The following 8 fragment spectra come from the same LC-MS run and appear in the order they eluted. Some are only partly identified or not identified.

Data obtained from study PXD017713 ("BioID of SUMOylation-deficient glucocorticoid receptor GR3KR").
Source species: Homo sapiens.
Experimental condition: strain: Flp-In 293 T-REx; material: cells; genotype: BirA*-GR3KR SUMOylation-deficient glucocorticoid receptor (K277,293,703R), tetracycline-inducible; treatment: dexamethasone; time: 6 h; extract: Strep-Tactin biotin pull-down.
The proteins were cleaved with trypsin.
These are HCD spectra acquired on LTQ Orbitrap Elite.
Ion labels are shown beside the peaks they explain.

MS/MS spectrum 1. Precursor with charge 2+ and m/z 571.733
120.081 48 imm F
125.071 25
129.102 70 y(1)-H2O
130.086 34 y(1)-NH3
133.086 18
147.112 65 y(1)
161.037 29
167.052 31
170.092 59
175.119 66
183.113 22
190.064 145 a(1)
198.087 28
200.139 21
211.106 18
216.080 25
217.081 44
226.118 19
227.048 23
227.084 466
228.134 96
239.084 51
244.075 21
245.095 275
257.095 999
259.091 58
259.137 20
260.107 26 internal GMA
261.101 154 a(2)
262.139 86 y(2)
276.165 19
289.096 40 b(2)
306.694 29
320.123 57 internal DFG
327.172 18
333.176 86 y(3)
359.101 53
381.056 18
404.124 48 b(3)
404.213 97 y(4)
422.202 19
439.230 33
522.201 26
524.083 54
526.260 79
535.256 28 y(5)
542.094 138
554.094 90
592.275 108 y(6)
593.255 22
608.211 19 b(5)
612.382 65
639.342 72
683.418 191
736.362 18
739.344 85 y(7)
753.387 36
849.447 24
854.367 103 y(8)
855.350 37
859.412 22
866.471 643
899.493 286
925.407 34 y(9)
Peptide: (+57.02)-C(+57.02)ADFGMAADK, medium, 75%

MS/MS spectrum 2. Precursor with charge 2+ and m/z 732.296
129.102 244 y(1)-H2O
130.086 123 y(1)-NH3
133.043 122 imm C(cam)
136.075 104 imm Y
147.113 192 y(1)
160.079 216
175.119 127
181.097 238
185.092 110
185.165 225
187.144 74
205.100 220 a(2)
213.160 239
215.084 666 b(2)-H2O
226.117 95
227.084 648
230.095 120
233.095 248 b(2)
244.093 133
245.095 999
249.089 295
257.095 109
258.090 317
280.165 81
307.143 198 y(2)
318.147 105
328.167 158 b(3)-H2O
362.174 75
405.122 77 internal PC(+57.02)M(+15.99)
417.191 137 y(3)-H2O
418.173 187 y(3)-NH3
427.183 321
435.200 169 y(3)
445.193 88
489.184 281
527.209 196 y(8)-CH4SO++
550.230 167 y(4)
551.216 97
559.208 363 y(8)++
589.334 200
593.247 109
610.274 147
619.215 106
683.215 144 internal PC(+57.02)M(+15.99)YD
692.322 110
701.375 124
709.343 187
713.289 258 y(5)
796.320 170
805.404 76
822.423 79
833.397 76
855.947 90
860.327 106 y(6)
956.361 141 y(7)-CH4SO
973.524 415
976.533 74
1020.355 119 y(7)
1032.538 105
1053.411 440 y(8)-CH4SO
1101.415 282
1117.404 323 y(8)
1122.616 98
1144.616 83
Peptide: MTLPC(+57.02)M(+15.99)YDQC(+57.02)K picked at isotope +1, high, 99%
Monoisotopic mass: 1461.5761 Da
Share of listed intensity explained: 40%

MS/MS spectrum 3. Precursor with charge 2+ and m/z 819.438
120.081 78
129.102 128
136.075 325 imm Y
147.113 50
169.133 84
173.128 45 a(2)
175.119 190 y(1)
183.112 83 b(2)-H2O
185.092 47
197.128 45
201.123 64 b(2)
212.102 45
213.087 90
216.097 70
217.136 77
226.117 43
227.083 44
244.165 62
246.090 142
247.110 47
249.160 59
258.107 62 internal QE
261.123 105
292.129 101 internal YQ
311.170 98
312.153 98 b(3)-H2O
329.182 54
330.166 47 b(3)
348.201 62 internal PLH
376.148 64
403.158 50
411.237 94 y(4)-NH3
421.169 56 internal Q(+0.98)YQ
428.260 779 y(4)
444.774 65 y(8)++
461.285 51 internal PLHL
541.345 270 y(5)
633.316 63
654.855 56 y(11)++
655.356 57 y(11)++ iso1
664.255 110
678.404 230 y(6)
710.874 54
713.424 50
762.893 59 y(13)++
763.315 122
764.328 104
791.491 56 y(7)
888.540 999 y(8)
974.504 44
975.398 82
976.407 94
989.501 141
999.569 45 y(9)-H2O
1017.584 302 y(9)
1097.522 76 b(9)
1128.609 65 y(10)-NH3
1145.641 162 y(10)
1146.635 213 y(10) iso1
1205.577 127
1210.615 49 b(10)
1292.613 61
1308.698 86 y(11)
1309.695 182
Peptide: LSQ(+0.98)YQEPLHLPGVR, medium, 65% or LSQYQ(+0.98)EPLHLPGVR, very low, 30%

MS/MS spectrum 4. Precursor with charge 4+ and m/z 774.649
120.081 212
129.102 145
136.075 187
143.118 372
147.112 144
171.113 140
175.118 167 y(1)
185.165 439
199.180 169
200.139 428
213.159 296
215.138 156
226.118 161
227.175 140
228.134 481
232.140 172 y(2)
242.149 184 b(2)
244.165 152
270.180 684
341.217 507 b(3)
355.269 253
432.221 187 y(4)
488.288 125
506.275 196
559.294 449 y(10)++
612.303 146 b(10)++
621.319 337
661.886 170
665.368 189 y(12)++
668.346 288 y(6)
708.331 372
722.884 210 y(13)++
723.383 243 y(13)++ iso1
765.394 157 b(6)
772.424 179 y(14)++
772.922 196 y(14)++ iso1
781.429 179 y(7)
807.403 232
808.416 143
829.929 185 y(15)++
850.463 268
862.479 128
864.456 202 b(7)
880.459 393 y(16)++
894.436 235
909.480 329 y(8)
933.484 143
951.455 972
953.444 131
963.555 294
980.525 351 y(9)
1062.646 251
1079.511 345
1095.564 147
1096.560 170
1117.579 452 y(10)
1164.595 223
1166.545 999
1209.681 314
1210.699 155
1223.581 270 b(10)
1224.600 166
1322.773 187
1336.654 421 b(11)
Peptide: LQVEH(+57.02)TVTEEITDVDLVHAQIHVAEGR, medium, 65% or LQVE(+57.02)HTVTEEITDVDLVHAQIHVAEGR, very low, 5%

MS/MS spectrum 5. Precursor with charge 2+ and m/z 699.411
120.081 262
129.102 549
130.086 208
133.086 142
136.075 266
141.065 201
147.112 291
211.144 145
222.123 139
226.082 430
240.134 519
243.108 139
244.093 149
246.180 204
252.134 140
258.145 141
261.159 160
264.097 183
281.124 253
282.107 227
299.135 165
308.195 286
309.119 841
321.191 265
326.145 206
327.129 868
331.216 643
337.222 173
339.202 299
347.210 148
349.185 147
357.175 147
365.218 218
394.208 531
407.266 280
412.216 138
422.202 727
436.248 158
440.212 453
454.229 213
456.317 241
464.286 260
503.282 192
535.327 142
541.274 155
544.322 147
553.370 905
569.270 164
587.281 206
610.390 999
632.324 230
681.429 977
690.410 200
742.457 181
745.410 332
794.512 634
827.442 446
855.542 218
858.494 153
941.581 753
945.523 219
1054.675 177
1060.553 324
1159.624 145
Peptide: unidentified

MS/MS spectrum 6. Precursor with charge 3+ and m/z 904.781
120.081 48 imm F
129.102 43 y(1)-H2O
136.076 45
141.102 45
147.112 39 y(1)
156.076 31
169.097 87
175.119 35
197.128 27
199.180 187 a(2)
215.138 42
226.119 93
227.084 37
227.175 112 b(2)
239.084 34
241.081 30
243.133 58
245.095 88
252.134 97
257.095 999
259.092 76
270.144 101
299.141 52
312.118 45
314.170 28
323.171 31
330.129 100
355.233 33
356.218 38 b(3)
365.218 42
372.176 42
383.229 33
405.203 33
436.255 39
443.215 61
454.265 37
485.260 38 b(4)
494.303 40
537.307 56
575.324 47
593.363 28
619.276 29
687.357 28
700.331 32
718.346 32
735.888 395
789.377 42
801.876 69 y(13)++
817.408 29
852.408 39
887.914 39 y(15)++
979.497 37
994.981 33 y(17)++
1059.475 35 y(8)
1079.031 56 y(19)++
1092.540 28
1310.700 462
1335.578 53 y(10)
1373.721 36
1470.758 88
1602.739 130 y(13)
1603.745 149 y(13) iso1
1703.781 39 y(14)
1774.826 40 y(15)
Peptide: IIEEAPATIATPAVFEH(+57.02)MEQC(+57.02)AVK, very low, 25% or IIEEAPATIATPAVFEHM(+57.02)EQC(+57.02)AVK, very low, 10%

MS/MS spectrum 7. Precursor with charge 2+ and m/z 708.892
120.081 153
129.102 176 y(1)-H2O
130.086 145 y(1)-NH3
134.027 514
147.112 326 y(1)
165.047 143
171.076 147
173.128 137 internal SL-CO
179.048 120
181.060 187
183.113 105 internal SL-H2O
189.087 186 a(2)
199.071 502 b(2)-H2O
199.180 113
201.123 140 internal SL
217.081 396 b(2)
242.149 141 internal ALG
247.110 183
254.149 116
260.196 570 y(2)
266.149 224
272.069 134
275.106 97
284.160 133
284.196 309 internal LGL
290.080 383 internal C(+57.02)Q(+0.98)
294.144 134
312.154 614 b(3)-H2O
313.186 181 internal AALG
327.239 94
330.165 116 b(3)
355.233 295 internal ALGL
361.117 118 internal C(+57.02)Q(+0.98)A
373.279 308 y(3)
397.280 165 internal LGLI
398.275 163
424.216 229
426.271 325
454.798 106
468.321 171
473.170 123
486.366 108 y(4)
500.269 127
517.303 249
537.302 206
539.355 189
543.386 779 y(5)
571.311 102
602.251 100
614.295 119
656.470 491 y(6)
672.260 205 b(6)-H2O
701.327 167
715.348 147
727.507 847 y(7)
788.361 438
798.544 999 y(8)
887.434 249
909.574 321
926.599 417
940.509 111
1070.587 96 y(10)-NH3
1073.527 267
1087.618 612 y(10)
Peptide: ESLC(+57.02)Q(+0.98)AALGLILK, high, 98%
Monoisotopic mass: 1415.7694 Da
Share of listed intensity explained: 58%
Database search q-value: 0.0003

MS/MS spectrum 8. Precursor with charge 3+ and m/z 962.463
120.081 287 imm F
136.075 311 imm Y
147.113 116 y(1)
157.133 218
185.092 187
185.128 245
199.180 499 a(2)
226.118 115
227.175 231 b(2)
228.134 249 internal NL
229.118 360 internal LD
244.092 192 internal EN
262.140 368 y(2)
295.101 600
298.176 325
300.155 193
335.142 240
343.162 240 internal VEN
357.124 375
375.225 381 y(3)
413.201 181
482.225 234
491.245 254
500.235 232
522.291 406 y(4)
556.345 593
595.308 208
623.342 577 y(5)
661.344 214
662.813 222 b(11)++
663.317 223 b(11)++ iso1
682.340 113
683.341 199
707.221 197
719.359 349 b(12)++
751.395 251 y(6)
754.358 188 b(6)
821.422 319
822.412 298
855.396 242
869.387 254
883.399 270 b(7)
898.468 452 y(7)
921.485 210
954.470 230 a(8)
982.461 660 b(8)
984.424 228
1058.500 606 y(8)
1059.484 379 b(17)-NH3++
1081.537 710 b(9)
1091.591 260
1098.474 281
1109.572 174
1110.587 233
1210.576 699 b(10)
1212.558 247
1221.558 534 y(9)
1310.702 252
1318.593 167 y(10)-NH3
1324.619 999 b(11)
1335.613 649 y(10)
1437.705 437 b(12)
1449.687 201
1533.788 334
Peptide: LLDSMH(+57.02)EVVENLLNYC(+57.02)FQTFLDK, low, 60% or LLDSM(+57.02)HEVVENLLNYC(+57.02)FQTFLDK, very low, 10% or LLD(+57.02)SMHEVVENLLNYC(+57.02)FQTFLDK, very low, 5%